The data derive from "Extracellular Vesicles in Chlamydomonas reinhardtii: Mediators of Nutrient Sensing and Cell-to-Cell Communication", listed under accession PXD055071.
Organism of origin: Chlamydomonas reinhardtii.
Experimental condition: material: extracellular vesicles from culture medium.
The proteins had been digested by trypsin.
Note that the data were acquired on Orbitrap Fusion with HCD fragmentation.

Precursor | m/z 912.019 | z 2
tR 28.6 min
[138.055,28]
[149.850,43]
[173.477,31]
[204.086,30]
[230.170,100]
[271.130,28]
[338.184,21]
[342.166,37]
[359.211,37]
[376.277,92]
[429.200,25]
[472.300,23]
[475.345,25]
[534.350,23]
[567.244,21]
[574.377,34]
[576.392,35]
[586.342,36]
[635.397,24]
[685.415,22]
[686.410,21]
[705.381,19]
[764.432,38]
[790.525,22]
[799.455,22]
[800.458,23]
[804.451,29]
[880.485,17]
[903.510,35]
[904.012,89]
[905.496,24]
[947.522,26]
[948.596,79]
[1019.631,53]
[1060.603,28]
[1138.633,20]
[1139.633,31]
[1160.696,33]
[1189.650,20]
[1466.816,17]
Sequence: [TMT6plex]-ELNVNFIETSAK[TMT6plex]
Reliability: very strong, 99%
Alternatives: none found
Modified residues: a TMT 6/10/11-plex tag on the N-terminus and a TMT 6/10/11-plex tag on K12 | Share of listed intensity explained: 35% | Bonds covered: 9 of 11 | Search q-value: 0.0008 | Source protein: Uncharacterized protein (CHLRE_01g047550v5, A8HN42) | Protein positions: 145-156 | Organism: Chlamydomonas reinhardtii | Observed mass: 1822.023 Da
Identified fragments: intact tag = 230.17 | b(1) = 359.21 | y(1) = 376.28 | b(2) = 472.30 | y(3) = 534.35 | b(3) = 586.34 | y(4) = 635.40 | b(4) = 685.42 | y(5) = 764.43 | b(5) = 799.46 | parent-NH3²⁺ = 903.51 | y(8) = 1138.63